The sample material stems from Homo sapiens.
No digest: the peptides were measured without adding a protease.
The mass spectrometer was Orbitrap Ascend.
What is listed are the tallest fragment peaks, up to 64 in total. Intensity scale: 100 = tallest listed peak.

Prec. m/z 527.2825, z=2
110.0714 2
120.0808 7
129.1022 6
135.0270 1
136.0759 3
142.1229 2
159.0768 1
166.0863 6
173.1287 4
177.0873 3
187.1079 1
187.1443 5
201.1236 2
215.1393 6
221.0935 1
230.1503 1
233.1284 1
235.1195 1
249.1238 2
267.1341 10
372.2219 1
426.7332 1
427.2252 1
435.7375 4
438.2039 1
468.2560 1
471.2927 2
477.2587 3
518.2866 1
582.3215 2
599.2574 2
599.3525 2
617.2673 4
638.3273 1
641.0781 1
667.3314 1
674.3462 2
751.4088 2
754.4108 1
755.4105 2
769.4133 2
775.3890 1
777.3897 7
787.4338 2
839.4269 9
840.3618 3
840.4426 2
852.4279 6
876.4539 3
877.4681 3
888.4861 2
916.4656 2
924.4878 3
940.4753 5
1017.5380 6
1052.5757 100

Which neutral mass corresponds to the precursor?
Neutral mass = 2 × (m/z − 1.00728) = 1052.550 Da.

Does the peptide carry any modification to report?
No, none to report.

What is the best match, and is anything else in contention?
#1 LTKQQSTTF (prob. 99%)

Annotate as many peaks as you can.
imm(F) = 120.08 | y1 = 166.09 | a2 = 187.14 | b2 = 215.14 | y2-18 = 249.12 | y2 = 267.13 | b8-18^2 = 435.74 | b4 = 471.29 | b5-17 = 582.32 | b5 = 599.35 | b7 = 787.43 | y7 = 839.43 | b8 = 888.49 | y8 = 940.48

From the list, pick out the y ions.
y1, y2, y7 and y8.